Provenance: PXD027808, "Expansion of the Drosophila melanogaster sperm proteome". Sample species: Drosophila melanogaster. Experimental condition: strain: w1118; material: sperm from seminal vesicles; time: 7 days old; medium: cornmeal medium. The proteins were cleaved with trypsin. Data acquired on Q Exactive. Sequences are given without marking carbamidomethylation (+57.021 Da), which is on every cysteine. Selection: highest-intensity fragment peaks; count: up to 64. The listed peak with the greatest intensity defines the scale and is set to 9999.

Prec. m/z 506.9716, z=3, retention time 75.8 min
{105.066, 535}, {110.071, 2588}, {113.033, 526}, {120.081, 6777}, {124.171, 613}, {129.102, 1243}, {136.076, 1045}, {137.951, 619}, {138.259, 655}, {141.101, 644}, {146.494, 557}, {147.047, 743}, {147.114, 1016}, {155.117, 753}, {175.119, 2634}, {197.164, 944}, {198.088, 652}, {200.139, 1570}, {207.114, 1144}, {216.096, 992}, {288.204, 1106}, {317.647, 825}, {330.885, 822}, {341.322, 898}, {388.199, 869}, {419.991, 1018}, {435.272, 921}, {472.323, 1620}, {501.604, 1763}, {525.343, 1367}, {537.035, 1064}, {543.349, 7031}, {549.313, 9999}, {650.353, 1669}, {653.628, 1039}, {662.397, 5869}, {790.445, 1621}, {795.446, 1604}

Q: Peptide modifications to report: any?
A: No, none to report.

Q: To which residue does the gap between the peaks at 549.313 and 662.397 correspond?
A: For a gap of 113.084, the match is leucine or isoleucine (L/I), with residue mass 113.084.

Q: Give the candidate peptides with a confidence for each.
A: KLTSIVSQINFIR - 0.99

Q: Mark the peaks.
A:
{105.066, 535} [?], {110.071, 2588} [?], {113.033, 526} [?], {120.081, 6777} [imm F], {124.171, 613} [?], {129.102, 1243} [?], {136.076, 1045} [?], {137.951, 619} [?], {138.259, 655} [?], {141.101, 644} [?], {146.494, 557} [?], {147.047, 743} [?], {147.114, 1016} [?], {155.117, 753} [?], {175.119, 2634} [y1], {197.164, 944} [?], {198.088, 652} [int(SQ-H2O)], {200.139, 1570} [?], {207.114, 1144} [?], {216.096, 992} [int(SQ)], {288.204, 1106} [y2], {317.647, 825} [?], {330.885, 822} [?], {341.322, 898} [?], {388.199, 869} [?], {419.991, 1018} [?], {435.272, 921} [y3], {472.323, 1620} [?], {501.604, 1763} [?], {525.343, 1367} [b5-H2O], {537.035, 1064} [?], {543.349, 7031} [b5], {549.313, 9999} [y4], {650.353, 1669} [?], {653.628, 1039} [?], {662.397, 5869} [y5], {790.445, 1621} [?], {795.446, 1604} [?]

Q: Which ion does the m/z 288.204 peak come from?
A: The ion at m/z 288.204 is y2, corresponding to the last 2 residues (IR), charge 1+.

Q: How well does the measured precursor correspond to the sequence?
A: 0.0 ppm, based on a calculated m/z of 506.9716.

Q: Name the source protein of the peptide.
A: Dynein-1, subspecies f (Dhc98D, Q9VAV5), residues 1259 to 1271.